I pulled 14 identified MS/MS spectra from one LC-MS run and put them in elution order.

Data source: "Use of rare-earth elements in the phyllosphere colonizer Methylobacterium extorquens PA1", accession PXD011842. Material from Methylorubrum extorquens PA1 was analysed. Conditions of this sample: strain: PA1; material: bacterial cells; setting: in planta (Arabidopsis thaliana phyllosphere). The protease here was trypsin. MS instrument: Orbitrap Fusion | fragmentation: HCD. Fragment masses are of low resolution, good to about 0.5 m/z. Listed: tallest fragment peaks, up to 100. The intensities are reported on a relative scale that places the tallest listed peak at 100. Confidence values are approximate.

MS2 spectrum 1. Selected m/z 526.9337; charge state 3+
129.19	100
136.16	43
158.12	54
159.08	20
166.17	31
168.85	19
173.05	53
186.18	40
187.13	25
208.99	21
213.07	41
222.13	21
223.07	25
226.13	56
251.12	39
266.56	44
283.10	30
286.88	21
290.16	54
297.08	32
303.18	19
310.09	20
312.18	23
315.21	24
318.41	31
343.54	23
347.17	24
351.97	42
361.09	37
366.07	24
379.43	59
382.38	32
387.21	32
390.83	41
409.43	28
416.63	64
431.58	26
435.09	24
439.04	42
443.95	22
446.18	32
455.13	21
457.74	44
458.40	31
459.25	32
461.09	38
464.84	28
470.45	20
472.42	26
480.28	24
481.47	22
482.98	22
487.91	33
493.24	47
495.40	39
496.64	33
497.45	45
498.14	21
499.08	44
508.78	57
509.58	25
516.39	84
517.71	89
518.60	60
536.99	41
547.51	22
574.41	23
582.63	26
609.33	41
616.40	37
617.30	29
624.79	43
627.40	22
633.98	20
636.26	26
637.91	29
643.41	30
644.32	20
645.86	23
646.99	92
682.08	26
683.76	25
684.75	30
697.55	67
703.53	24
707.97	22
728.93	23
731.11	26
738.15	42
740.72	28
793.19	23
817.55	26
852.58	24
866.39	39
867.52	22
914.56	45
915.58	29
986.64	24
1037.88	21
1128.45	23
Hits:
* NATGYSAPDQKVTAR: 0.99
PTMs: none; Theoretical neutral mass: 1577.7798 Da; Precursor error: -0.3 ppm; Intensity explained: 20%
Assignments:
646.99: y12++
697.55: y13++
158.12: a2
493.24: y9++
914.56: y8
457.74: y8++
136.16: Imm-Y
439.04: b9++
536.99: y10++
186.18: b2
446.18: y4
915.58: y8 13C
409.43: y7++
817.55: y7
347.17: y3
574.41: y5

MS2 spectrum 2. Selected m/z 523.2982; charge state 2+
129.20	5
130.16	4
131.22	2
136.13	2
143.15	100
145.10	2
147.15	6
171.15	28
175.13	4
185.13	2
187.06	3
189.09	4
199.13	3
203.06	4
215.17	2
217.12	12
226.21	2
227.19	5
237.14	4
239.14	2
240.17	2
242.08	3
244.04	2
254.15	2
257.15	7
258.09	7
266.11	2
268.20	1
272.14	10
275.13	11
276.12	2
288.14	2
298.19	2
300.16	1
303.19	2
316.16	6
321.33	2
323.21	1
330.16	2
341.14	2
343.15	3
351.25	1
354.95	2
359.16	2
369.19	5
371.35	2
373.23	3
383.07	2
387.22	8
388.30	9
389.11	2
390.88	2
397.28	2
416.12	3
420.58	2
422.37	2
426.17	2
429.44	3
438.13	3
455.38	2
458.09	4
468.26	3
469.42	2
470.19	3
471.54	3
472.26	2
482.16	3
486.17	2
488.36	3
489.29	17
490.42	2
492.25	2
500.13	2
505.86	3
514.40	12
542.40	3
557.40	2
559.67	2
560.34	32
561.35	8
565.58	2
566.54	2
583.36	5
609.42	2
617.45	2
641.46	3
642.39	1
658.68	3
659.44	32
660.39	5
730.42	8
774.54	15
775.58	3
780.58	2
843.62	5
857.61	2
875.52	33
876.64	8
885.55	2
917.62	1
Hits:
* GITDVATIQK: 0.99
PTMs: none; Theoretical neutral mass: 1044.5815 Da; Precursor error: +0.3 ppm; Intensity explained: 64%
Assignments:
143.15: a2
875.52: y8
659.44: y6
560.34: y5
171.15: b2
489.29: y4
774.54: y7
514.40: precursor-H2O++
275.13: y2
272.14: b3
388.30: y3
387.22: b4
876.64: y8 13C
561.35: y5 13C
257.15: y2-H2O
147.15: y1
369.19: b4-H2O
660.39: y6 13C
542.40: y5-H2O
775.58: y7 13C
468.26: b5-H2O
641.46: y6-H2O
359.16: a4
490.42: y4 13C
254.15: b3-H2O
389.11: y3 13C

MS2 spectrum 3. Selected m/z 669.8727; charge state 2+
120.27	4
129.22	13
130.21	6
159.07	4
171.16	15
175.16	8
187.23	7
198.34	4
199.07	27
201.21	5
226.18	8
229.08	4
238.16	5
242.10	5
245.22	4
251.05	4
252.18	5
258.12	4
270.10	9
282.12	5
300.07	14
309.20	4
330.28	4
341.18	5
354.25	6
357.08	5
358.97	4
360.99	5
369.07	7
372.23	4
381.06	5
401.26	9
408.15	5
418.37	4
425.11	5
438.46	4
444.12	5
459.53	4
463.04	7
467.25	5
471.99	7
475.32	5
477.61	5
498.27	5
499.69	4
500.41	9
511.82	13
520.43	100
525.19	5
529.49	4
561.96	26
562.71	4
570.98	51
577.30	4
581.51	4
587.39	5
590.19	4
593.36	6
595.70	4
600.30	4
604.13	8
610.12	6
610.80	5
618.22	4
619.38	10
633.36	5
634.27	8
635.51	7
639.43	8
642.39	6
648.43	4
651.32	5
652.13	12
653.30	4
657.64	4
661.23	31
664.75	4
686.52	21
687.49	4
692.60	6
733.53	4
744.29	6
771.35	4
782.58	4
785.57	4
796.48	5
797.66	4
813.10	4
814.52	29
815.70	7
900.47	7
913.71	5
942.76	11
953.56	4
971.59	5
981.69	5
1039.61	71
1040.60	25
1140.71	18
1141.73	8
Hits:
* TPTPQQGEVLLR: 0.99
PTMs: none; Theoretical neutral mass: 1337.7303 Da; Precursor error: +0.4 ppm; Intensity explained: 56%
Assignments:
520.43: y9++
1039.61: y9
570.98: y10++
661.23: precursor-H2O++
814.52: y7
199.07: b2
561.96: y10-H2O++
1040.60: y9 13C
686.52: y6
1140.71: y10
171.16: a2
300.07: b3
942.76: y8
619.38: y11++
401.26: y3
500.41: y4
270.10: y2-H2O
175.16: y1
1141.73: y10 13C
815.70: y7 13C
525.19: b5
796.48: y7-H2O
282.12: b3-H2O
687.49: y6 13C

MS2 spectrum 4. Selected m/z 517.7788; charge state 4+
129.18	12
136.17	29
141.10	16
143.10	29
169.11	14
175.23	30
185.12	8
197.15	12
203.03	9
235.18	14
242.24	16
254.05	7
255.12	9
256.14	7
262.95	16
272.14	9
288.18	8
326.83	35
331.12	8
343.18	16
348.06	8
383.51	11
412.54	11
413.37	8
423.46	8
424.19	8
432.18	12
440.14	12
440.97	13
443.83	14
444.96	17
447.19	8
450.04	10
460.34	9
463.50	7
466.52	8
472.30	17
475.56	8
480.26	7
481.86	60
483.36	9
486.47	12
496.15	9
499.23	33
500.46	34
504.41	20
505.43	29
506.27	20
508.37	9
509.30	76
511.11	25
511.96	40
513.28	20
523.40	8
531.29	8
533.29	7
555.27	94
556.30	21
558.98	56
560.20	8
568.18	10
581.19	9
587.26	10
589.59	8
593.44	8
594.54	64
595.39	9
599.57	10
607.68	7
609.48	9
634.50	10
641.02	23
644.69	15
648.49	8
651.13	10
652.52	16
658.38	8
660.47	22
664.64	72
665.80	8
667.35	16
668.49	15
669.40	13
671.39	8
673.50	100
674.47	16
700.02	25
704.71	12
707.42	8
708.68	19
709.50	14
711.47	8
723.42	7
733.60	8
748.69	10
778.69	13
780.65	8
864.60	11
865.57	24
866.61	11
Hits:
* VRPSDPAGTAVELRFPAER: 0.99
PTMs: none; Theoretical neutral mass: 2067.0861 Da; Precursor error: -0.0 ppm; Intensity explained: 29%; Organism: Methylorubrum extorquens
Assignments:
673.50: y12++
555.27: b5
509.30: y8++
594.54: y10++
558.98: y9++
326.83: b6++
175.23: y1
556.30: b5 13C
472.30: y4
440.14: b4
723.42: b7

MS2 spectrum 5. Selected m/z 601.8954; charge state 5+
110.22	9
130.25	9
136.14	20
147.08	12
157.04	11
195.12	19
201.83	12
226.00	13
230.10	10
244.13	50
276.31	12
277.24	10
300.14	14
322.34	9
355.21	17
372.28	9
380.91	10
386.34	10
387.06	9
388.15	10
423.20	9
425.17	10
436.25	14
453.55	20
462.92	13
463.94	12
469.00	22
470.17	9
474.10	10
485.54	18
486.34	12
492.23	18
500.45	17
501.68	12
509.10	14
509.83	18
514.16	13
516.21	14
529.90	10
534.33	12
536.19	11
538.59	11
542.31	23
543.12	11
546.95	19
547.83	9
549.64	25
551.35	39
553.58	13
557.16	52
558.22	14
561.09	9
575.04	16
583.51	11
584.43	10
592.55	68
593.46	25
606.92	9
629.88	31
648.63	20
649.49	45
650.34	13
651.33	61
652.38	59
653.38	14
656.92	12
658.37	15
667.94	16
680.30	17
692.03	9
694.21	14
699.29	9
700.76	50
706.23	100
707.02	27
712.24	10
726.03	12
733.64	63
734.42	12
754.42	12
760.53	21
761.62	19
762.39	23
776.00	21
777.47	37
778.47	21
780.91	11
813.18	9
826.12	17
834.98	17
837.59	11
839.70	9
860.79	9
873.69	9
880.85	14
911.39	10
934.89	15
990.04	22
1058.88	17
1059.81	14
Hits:
* HGVEIDYRPVHTYTMSNDIQYIEPK: 0.99
PTMs: none; Theoretical neutral mass: 3004.4389 Da; Precursor error: +0.6 ppm; Intensity explained: 26%
Assignments:
706.23: b18+++
651.33: b6
557.16: b14+++
244.13: y2
649.49: y5
777.47: y6
629.88: b16+++
778.47: y6 13C
136.14: Imm-Y
195.12: b2
650.34: y5 13C
147.08: y1
536.19: b5
423.20: b4

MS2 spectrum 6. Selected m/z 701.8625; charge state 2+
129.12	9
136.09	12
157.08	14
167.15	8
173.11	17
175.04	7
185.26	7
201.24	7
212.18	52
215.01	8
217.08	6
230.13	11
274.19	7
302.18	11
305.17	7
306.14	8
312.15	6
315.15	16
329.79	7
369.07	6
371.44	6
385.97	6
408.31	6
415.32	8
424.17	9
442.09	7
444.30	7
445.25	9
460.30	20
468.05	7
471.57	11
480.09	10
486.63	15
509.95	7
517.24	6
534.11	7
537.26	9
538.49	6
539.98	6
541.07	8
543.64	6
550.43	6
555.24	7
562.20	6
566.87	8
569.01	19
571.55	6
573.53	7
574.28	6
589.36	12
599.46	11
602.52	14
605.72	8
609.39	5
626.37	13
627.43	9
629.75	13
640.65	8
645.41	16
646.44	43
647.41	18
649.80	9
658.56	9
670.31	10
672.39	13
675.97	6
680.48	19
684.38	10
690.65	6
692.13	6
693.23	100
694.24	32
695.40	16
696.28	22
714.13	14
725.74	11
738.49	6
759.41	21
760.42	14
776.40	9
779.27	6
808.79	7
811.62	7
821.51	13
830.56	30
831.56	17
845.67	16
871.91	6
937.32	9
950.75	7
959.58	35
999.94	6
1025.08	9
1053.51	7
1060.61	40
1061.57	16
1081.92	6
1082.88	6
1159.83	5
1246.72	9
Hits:
* GTAITEALGEVGER: 0.99
PTMs: none; Theoretical neutral mass: 1401.7100 Da; Precursor error: +0.3 ppm; Intensity explained: 35%
Assignments:
693.23: precursor-H2O++
212.18: b3-H2O
646.44: y6
1060.61: y10
959.58: y9
830.56: y8
759.41: y7
460.30: y4
647.41: y6 13C
831.56: y8 13C
1061.57: y10 13C
626.37: b7-H2O
589.36: y5
230.13: b3
444.30: b5

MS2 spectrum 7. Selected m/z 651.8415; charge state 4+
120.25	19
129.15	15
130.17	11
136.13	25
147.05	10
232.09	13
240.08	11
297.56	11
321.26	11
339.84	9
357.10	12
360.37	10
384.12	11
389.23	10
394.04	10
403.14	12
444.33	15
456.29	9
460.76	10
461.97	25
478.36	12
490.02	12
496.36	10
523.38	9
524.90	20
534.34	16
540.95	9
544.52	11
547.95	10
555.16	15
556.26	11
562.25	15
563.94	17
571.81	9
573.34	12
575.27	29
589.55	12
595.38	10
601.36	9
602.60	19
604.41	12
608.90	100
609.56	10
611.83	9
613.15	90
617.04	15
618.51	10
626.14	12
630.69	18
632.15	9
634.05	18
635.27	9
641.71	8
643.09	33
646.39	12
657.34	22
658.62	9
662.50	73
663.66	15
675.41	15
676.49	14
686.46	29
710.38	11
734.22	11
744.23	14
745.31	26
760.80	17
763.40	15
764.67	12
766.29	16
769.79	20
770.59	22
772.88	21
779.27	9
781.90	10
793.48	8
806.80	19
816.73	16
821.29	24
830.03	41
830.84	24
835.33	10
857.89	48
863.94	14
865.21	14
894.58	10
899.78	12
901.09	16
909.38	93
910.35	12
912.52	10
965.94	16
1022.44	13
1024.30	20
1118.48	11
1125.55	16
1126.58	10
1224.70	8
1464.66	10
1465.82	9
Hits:
* GGVGSGFIISADGYVVTNNHVVDKAK: 0.99
PTMs: none; Theoretical neutral mass: 2603.3344 Da; Precursor error: +1.0 ppm; Intensity explained: 26%
Assignments:
909.38: y17++
613.15: y11++
662.50: y12++
830.03: y15++
136.13: Imm-Y
657.34: b8-H2O
120.25: Imm-F
1125.55: y10
675.41: b8
562.25: b7
1118.48: b13
1126.58: y10 13C
147.05: y1
1224.70: y11

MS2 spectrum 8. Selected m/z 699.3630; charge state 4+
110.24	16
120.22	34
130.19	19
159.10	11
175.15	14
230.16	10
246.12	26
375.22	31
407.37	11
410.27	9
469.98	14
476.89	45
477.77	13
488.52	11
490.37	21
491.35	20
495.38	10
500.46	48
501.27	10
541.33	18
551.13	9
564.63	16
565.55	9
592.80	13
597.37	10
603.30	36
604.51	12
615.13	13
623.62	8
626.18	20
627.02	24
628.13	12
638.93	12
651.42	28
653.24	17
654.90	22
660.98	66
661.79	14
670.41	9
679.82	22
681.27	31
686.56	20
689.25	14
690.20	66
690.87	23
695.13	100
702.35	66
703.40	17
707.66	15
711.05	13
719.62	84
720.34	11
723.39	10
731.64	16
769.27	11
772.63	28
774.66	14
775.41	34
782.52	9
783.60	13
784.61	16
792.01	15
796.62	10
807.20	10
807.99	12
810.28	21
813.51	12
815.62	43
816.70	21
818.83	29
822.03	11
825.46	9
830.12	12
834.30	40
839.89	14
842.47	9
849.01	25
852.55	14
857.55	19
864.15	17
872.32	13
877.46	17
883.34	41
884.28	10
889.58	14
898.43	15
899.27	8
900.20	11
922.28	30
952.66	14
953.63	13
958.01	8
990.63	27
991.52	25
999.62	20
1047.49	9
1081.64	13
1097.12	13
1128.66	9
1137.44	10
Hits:
* FGKRPLNGEETQWGLEHLVLDEAR: 0.99
PTMs: none; Theoretical neutral mass: 2793.4198 Da; Precursor error: +1.1 ppm; Intensity explained: 44%
Assignments:
695.13: precursor-H2O++++
719.62: y12++
702.35: y6
660.98: b17+++
500.46: b9++
476.89: y8++
883.34: y23+++
834.30: y14++
603.30: y5
120.22: Imm-F
375.22: y3
922.28: b16++
772.63: b13++
990.63: b17++
246.12: y2
490.37: y4
999.62: b9
857.55: b15++
703.40: y6 13C
898.43: y15++
952.66: y8
175.15: y1
1081.64: y9
783.60: y13++
813.51: b7
159.10: Imm-W
407.37: b7++
842.47: a8
1128.66: b10

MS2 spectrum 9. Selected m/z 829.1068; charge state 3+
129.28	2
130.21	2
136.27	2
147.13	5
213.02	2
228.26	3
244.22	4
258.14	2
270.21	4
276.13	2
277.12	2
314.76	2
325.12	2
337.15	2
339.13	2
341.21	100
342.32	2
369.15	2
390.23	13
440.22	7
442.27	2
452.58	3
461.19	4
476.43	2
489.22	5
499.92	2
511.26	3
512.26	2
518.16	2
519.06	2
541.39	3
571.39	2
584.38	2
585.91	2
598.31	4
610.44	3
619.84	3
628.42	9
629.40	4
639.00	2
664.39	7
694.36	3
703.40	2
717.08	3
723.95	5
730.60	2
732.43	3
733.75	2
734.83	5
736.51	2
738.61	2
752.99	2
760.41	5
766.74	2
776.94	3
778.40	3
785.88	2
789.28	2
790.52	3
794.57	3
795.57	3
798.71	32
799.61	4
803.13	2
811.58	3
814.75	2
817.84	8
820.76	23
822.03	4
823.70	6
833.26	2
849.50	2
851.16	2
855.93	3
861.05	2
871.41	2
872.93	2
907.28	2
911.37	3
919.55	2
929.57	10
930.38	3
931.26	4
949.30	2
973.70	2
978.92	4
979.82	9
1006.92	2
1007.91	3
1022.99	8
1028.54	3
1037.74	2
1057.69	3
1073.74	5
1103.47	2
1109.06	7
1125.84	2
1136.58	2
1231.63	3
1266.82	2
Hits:
* LGVATSVFDPGDSLGGLRDPDLKR: 0.90
PTMs: none; Theoretical neutral mass: 2484.2973 Da; Precursor error: +0.5 ppm; Intensity explained: 36%
Assignments:
341.21: b4
798.71: y15++
929.57: y17++ or b19++
628.42: y5 or b7
1022.99: y19++
270.21: b3
855.93: y16++
442.27: b5

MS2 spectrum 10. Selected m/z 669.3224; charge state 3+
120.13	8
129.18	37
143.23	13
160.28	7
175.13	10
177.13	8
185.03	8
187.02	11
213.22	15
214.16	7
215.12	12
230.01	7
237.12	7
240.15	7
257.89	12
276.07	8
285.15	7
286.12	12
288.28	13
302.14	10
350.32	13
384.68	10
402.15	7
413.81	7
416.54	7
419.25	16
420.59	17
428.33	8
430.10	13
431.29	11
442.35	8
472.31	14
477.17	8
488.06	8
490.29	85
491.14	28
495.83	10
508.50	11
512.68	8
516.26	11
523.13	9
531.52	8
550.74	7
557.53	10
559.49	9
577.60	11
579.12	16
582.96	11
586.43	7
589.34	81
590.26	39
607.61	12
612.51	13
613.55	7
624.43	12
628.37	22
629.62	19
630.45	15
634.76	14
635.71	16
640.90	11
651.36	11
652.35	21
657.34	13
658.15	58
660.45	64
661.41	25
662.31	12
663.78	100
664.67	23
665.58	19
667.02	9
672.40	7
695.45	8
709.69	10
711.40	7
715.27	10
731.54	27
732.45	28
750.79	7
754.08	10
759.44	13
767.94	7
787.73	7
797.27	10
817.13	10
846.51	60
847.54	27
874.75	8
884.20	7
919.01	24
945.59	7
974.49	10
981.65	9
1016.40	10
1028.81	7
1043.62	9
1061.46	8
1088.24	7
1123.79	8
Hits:
* KMPDLNC[Carbamidomethyl]DSVDAAVAMIR: 0.99
PTMs: carbamidomethylation on C7; Theoretical neutral mass: 2004.9431 Da; Precursor error: +1.1 ppm; Intensity explained: 35%; Organism: Methylorubrum extorquens
Assignments:
490.29: y4
589.34: y5
660.45: y6
846.51: y8
590.26: y5 13C
491.14: y4 13C
731.54: y7
847.54: y8 13C
661.41: y6 13C
419.25: y3
472.31: b4 or y4-H2O
350.32: b6++
288.28: y2
974.49: b8
175.13: y1
1061.46: b9
531.52: b9++
402.15: y3-NH3
945.59: y9
767.94: y14++
711.40: y13++

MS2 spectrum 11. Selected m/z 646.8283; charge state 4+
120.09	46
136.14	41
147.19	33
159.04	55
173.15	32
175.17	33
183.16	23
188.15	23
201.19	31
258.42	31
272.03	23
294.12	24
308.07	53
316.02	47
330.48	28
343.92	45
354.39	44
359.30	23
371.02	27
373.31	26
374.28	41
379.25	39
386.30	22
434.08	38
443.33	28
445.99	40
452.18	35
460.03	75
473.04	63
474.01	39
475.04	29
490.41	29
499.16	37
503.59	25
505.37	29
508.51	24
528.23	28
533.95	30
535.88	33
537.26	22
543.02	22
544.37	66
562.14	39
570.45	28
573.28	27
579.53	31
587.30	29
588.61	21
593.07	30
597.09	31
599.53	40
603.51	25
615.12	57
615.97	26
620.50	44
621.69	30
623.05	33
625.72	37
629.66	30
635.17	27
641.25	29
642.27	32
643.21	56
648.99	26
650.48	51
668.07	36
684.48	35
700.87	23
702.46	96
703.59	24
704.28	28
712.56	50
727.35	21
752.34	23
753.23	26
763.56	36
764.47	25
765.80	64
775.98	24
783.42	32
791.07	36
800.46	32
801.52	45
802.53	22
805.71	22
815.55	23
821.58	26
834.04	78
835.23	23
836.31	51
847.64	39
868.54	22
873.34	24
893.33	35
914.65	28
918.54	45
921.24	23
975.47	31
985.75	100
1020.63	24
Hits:
* AMRPIDYAGWMAVHALGEAAVQAR: 0.99
PTMs: none; Theoretical neutral mass: 2583.2839 Da; Precursor error: +0.1 ppm; Intensity explained: 25%
Assignments:
985.75: b18++ or y10
834.04: y16++
460.03: b8++
544.37: y5
159.04: Imm-W
836.31: b15++
712.56: y14++
801.52: y8
918.54: b8
136.14: Imm-Y
374.28: y3
684.48: b6
175.17: y1 or a2
800.46: b14++
975.47: b9
914.65: y9
921.24: b17++
359.30: b3
805.71: y15++
802.53: y8 13C

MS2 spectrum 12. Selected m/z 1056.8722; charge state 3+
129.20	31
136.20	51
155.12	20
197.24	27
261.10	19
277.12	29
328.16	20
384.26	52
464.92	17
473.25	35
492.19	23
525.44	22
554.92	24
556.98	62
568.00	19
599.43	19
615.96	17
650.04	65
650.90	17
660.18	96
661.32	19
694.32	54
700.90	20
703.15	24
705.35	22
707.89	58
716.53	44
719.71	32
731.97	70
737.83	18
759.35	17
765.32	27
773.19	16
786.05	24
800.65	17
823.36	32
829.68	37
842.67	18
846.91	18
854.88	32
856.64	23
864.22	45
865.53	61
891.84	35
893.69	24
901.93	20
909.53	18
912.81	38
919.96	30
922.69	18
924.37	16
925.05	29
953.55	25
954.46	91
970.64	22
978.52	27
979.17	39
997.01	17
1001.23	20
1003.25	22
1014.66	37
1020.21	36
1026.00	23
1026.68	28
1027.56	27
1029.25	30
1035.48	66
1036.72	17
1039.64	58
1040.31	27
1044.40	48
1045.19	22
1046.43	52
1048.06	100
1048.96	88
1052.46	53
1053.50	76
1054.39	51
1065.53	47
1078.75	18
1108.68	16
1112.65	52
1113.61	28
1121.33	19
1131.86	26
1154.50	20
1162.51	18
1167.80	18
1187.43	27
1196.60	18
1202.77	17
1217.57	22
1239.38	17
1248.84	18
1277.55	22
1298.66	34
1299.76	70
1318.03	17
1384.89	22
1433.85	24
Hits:
* KAALPVFEQYNGLLYYPTFYEGLEQSK: 0.90
PTMs: none; Theoretical neutral mass: 3167.5856 Da; Precursor error: +2.9 ppm; Intensity explained: 20%
Assignments:
660.18: b12++
954.46: y16++
1035.48: b18++
650.04: y11++
384.26: b4
136.20: Imm-Y
716.53: b13++
1298.66: y11
854.88: b15++
129.20: y1-H2O
953.55: y8
856.64: b8
1026.00: b18-H2O++
1108.68: b19++
773.19: b14++

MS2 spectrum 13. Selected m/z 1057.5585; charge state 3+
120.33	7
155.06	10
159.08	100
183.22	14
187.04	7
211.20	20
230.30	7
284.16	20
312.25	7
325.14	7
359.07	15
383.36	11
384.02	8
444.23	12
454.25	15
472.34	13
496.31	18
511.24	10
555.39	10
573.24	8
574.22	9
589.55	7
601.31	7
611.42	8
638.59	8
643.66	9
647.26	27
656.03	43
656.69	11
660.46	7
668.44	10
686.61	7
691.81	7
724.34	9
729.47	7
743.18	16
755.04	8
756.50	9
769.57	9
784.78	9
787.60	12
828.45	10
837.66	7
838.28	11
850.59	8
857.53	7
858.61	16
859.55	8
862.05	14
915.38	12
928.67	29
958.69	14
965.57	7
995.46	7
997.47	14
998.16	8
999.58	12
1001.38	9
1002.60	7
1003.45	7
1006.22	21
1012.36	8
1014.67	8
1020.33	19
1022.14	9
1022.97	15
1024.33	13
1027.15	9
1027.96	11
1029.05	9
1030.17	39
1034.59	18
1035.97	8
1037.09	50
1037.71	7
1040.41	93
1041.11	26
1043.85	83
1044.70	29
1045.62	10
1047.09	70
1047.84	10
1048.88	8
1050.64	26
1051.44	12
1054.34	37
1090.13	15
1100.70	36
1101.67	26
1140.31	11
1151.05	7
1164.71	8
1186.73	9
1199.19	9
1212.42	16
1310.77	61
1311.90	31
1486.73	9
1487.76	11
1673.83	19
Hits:
* STPGFGITLTNQAGEEAWPITAATFILVHK: 0.90
PTMs: none; Theoretical neutral mass: 3169.6448 Da; Precursor error: +2.8 ppm; Intensity explained: 26%
Assignments:
159.08: Imm-W
1310.77: y12
656.03: y12++
1100.70: y10
1311.90: y12 13C
928.67: y8
1101.67: y10 13C
284.16: y2
496.31: y4
999.58: y9
383.36: y3
1199.19: b24-H2O++
756.50: y6
1027.15: b20-H2O++
1035.97: b20++
857.53: y7
660.46: b7
325.14: b4-H2O

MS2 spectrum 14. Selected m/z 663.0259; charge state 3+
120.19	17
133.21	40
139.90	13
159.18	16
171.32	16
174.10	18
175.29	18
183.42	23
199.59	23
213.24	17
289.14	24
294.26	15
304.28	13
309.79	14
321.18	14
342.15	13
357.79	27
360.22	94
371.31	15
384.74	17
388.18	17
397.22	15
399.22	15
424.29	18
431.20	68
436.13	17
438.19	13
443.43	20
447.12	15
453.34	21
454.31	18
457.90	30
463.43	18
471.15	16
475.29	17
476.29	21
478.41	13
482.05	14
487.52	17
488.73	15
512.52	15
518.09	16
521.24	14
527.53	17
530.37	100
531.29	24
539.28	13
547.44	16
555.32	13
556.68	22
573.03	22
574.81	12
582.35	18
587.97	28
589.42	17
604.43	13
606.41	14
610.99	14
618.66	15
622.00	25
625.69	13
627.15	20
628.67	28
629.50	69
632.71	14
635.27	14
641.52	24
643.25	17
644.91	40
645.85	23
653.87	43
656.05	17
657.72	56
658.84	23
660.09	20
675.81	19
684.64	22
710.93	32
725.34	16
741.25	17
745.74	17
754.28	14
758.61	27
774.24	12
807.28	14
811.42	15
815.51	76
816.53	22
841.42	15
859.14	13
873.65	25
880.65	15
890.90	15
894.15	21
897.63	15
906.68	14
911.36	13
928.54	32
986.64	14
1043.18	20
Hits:
* GGNEILSGIAFLGEVVAAGGR: 0.99
PTMs: none; Theoretical neutral mass: 1986.0534 Da; Precursor error: +1.2 ppm; Intensity explained: 23%
Assignments:
530.37: y6 or b11++
360.22: y4
815.51: y9 or y17++
629.50: y7
431.20: y5
928.54: y10
289.14: y3
120.19: Imm-F
471.15: b5
841.42: b9